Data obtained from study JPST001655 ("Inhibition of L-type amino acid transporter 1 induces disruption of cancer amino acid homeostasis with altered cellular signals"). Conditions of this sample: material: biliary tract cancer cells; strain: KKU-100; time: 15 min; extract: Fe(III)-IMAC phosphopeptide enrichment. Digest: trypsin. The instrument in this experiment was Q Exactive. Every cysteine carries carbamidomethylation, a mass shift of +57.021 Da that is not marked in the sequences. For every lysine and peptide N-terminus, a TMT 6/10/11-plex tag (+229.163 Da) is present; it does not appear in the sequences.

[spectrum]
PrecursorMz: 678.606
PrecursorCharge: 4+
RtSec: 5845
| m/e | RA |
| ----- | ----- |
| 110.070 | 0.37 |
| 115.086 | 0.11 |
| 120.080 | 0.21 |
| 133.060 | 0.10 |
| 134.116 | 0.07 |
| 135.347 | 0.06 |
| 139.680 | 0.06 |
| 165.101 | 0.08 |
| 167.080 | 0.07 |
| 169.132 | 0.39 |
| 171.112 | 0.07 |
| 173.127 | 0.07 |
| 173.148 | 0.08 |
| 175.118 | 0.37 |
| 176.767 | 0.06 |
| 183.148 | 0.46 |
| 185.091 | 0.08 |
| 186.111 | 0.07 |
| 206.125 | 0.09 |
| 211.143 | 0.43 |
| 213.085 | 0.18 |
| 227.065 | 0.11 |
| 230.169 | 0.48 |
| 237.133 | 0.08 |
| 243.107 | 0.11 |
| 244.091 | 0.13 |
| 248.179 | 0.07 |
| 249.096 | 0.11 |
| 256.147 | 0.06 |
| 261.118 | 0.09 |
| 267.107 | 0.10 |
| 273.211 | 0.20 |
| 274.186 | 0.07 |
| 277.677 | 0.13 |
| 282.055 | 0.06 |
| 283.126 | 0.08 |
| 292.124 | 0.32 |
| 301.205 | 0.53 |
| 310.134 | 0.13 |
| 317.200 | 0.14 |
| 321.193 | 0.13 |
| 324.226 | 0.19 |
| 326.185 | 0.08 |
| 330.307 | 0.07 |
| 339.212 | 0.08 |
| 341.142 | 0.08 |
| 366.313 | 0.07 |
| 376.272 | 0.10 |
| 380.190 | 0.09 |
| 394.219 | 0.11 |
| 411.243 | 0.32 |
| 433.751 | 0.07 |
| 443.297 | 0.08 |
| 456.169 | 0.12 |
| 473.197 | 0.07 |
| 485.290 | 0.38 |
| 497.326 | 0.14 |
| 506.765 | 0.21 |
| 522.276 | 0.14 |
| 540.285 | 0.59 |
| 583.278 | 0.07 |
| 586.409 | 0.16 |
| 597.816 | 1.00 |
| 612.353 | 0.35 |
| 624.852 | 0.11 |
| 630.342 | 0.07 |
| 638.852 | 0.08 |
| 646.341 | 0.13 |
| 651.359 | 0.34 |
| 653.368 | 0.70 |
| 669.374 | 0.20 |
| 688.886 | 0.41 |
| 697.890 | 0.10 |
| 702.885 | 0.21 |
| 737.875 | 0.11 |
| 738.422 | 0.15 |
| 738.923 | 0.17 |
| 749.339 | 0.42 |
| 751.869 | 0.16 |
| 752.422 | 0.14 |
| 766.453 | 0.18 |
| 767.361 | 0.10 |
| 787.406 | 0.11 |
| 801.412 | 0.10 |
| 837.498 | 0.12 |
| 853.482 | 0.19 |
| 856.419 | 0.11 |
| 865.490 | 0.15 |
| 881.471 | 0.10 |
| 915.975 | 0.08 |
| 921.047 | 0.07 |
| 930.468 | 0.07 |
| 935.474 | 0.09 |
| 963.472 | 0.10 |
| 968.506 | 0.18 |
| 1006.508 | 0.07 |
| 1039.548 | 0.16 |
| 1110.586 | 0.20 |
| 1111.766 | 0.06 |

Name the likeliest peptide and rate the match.
APVDEDRLS(ph)PLVAADSLLEHVR
Confidence in the match: 99%
Other candidates: none found

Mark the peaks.
597.82 (b9-H3PO4 2+) | 653.37 (y5) | 540.29 (y4) | 301.21 (b1) | 230.17 (intact tag) | 183.15 (PL-CO internal) | 211.14 (PL internal) | 175.12 (y1) | 110.07 (immonium H) | 612.35 (b4) | 411.24 (y3) | 702.89 (b11-H3PO4 2+) | 506.77 (b7 2+) | 273.21 (a1) | 1110.59 (y10) | 853.48 (y7) | 968.51 (y8) | 766.45 (y6) | 1039.55 (y9) | 751.87 (b11 2+) | 522.28 (y4-H2O) | 752.42 (b12-H3PO4 2+) | 497.33 (b3) | 646.34 (b10-H3PO4 2+) | 249.10 (EH-H2O internal) | 394.22 (y3-NH3) | 856.42 (b6) | 267.11 (EH internal) | 801.41 (b12 2+) | 380.19 (LEH internal) | 206.13 (y3 2+) | 237.13 (HV internal) | 171.11 (VA internal) | 274.19 (y2)